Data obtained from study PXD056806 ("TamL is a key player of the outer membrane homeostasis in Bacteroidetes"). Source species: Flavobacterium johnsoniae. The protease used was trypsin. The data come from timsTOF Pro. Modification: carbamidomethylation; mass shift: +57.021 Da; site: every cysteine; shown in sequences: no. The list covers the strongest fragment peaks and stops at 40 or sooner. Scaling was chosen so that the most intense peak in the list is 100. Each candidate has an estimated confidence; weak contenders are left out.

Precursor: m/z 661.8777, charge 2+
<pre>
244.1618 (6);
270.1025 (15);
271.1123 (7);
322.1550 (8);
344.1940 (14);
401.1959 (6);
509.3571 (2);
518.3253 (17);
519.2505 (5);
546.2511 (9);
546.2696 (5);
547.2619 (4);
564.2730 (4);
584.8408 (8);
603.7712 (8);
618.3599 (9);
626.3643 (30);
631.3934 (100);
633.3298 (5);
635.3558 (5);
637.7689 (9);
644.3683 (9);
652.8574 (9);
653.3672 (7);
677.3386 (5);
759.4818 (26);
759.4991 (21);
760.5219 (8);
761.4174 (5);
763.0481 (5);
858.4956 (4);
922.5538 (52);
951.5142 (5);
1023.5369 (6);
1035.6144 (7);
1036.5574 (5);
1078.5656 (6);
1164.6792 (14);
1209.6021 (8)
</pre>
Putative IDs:
- ASELYKPFVIR, 0.99
Backbone bonds with an ion: 6 of 10
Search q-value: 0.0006
Protein match: DNA-directed RNA polymerase subunit beta' (rpoC, A5FIJ4)
Protein's organism: Flavobacterium johnsoniae
Precursor neutral mass: 1321.741 Da
Peptide ends: one end was not made by the enzyme
Stretches of unproven order: P7-R11
Ion assignments:
y5	631.39
y6	759.48
y7	922.55
y8	1035.61
y8++	518.33
y9	1164.68
y10++	626.36
b4	401.20
b5	564.27
b5-H2O	546.25
parent-NH3++	653.37